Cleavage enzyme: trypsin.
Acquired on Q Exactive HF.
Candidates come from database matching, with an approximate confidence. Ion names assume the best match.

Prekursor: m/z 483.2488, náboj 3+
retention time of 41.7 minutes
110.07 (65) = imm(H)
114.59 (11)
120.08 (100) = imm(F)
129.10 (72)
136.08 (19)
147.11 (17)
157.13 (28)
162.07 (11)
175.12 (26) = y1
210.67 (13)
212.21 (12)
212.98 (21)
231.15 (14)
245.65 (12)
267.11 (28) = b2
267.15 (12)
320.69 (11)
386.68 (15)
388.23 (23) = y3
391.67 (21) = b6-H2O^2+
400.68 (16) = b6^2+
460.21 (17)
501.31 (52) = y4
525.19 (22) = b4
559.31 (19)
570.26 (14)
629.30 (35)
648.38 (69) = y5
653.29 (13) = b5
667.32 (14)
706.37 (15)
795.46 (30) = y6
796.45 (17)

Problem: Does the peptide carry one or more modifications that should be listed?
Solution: The answer is no.

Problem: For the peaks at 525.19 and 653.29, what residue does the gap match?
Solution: Gap 128.10: lysine (K), residue mass 128.09.

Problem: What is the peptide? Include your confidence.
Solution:
* HEEEKFFLNVR, probability 0.99

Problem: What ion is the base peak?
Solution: Identity of m/z 120.08: imm(F) - the immonium ion of phenylalanine.

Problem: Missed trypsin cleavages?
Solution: The number of missed sites is 1: after K5.

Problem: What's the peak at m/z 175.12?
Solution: That peak, m/z 175.12, is y1: the last residue (R), charge 1+.

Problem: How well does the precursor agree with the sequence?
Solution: That is an error of -0.7 ppm, since the calculated m/z is 483.2491.